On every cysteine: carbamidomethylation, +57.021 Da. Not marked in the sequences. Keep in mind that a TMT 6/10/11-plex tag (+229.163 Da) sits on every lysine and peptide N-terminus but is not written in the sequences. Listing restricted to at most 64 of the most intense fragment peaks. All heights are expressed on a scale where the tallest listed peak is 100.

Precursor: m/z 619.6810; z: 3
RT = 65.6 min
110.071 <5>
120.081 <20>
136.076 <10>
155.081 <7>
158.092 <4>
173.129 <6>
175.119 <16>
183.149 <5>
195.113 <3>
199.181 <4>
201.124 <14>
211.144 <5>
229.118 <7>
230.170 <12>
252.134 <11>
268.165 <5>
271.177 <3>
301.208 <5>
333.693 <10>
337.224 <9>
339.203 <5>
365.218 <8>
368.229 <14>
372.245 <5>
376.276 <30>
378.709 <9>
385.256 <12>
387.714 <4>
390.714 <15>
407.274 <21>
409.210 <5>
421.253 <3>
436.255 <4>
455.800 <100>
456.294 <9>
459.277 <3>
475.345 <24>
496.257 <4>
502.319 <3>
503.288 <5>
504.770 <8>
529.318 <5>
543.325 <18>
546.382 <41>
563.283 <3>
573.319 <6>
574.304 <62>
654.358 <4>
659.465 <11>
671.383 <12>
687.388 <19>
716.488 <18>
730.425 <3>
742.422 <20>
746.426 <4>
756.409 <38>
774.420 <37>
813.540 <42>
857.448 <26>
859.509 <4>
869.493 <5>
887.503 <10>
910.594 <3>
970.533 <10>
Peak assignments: 175.12 (y1) | 385.26 (y3) | 456.29 (y4) | 543.33 (y5) | 671.38 (y6) | 742.42 (y7) | 857.45 (y8) | 970.53 (y9) | 301.21 (b1) | 372.25 (b2) | 459.28 (b3) | 574.30 (b4) | 687.39 (b5) | 774.42 (b6) | 887.50 (b7) | 158.09 (y1-NH3) | 271.18 (y2-NH3) | 368.23 (y3-NH3) | 654.36 (y6-NH3) | 756.41 (b6-H2O) | 869.49 (b7-H2O) | 746.43 (a6) | 859.51 (a7) | 230.17 (tag ion)
Top hit: AASDISLLDAQSAPLR
Assignment confidence: 0.99
PTMs: only the fixed ones; Chemical formula: C77[13C]4H138N21[15N]O27; Calculated mass: 1856.0206 Da; Error: +0.3 ppm; Cleavages seen: 14 of 15; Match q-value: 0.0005; Protein's organism: Bos taurus

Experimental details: Derived from Homo sapiens. Recorded for this sample: strain: HEK293; material: cell lysate; treatment: anti-myc co-immunoprecipitation (PMP22 bait); extract: anti-myc immunoprecipitate; method: TMT 6-plex, MudPIT LC-MS/MS. Digestion of the proteins employed trypsin. MS2 fragmentation method: HCD.